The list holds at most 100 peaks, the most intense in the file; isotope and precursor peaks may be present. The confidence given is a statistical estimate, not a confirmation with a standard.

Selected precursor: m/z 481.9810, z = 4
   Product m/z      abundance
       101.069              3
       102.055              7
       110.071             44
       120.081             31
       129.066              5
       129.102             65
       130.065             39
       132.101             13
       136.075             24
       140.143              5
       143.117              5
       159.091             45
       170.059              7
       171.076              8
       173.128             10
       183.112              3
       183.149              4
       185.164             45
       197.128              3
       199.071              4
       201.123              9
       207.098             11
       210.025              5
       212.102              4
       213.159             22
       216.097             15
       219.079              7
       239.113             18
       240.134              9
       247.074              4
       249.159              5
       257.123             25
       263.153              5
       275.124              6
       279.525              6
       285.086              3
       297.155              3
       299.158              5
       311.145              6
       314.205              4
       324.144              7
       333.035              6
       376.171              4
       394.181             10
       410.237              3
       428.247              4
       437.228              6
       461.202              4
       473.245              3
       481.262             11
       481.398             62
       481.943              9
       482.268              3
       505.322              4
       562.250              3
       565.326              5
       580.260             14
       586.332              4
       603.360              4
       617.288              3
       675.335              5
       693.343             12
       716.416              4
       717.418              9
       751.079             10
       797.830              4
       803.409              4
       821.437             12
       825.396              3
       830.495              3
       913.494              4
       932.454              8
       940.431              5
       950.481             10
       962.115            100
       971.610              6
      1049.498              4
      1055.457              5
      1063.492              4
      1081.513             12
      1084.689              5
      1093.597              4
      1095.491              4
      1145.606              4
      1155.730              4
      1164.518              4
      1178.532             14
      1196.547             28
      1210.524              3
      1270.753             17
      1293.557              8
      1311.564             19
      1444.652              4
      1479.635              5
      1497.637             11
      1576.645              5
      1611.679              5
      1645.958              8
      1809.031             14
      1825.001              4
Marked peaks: y2 (257.123) | y2^2 (129.066) | y3 (394.181) | y4 (580.260) | y5 (693.343) | y6 (821.437) | y7 (950.481) | y8 (1081.513) | y9 (1196.547) | y10 (1311.564) | y11 (1497.637) | y12 (1611.679) | b2 (213.159) | b3 (314.205) | b4 (428.247) | y1-H2O (102.055) | y2-H2O (239.113) | y3-H2O (376.171) | y4-H2O (562.250) | y5-H2O (675.335) | y9-H2O (1178.532) | y10-H2O (1293.557) | y11-H2O (1479.635) | y12-NH3^2 (797.830) | b4-H2O (410.237) | a2 (185.164) | int. IWH (437.228) | int. WHH (461.202) | H immonium (110.071) | W immonium (159.091)
Top hit: IVTNWDDMEKIWHHT
Match confidence: firm
Modifications: none; Elemental formula: C87H125N23O25S; Calculated mass: 1923.8938 Da; Share of listed intensity explained: 37%; Observed mass: 1923.895 Da; Order not fixed by the main ion series: I1-V2, H14-T15

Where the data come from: Source species: Mus musculus. No protease was added before measurement. The spectra were recorded on Q Exactive.